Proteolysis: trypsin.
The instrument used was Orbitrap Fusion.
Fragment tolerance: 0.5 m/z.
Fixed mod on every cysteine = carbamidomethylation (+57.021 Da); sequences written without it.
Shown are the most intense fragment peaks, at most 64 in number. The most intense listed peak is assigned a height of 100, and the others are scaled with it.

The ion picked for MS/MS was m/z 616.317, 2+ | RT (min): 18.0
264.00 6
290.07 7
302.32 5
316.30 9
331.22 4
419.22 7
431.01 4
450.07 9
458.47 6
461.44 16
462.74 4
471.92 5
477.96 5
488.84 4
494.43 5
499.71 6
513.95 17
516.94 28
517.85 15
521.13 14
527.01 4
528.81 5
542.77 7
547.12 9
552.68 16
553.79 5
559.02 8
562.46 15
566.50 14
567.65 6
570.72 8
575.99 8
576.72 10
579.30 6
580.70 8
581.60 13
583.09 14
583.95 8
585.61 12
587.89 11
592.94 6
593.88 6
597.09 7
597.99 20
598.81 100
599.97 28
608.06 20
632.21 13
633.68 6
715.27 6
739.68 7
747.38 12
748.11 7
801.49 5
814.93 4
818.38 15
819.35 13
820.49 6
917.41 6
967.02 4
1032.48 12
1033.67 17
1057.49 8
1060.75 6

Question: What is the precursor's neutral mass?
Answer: A neutral mass of 1230.619 Da follows from (m/z − 1.00728) × 2.

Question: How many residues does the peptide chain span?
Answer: 11 residues.

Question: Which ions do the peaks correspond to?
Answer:
290.07	y2 +DR
632.21	y5 +DVK
747.38	y6 +D
818.38	y7 +A
917.41	y8 +V
1032.48	y9 +D
580.70	y10^2 +K
715.27	b7
1057.49	b10 +VKD
583.09	b6-NH3
608.06	prec-NH3^2

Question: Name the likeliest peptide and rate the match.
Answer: AKDVADDVKDR (confidence 99%)

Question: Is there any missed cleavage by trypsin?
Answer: 2, located after K2 and K9.

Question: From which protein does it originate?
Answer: CsbD-like protein (ELLFYP34_00734, A0A6N3GTQ8), residues 53 to 63; number of other genes with the same peptide: 1.

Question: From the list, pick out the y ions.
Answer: y2, y5, y6, y7, y8, y9 and y10.